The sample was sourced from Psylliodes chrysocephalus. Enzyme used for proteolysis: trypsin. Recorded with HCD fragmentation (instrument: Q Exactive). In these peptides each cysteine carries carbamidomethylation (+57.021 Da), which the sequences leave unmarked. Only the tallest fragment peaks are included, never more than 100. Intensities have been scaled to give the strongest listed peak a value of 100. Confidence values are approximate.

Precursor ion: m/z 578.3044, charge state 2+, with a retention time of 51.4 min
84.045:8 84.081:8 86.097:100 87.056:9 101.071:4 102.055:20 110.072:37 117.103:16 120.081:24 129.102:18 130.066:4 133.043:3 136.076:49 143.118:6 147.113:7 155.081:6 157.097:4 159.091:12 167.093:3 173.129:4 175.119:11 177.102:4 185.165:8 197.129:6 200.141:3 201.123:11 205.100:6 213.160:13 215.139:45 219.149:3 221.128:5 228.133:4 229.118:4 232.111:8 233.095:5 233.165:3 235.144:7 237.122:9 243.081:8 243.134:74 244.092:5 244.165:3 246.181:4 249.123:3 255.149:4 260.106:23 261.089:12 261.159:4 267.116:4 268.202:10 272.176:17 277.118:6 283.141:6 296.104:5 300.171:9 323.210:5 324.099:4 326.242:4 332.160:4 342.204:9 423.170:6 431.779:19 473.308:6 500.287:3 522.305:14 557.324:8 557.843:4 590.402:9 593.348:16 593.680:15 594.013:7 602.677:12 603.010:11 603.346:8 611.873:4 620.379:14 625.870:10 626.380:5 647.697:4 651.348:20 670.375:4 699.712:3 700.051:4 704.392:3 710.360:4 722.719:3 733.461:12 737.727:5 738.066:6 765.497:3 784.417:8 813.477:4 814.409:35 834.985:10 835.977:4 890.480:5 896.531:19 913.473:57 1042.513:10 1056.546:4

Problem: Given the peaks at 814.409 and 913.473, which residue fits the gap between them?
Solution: The residue matching the gap of 99.064 is valine (V), residue mass 99.068.

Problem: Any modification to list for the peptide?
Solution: None to report.

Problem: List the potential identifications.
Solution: IEVYESIFR
Probability correct: 99%

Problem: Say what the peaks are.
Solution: [(175.119, "y(1)"), (522.305, "y(4)"), (651.348, "y(5)"), (814.409, "y(6)"), (913.473, "y(7)"), (1042.513, "y(8)"), (243.134, "b(2)"), (342.204, "b(3)"), (215.139, "a(2)"), (84.045, "imm. E-H2O"), (86.097, "imm. L/I"), (102.055, "imm. E"), (120.081, "imm. F"), (136.076, "imm. Y")]
Probable co-eluting peptide: VCYIFGGIVK (2+), giving y(1) 147.113, y(2) 246.181, b(2) 260.106, b(3) 423.170, y(5) 473.308, y(6) 620.379, y(7) 733.461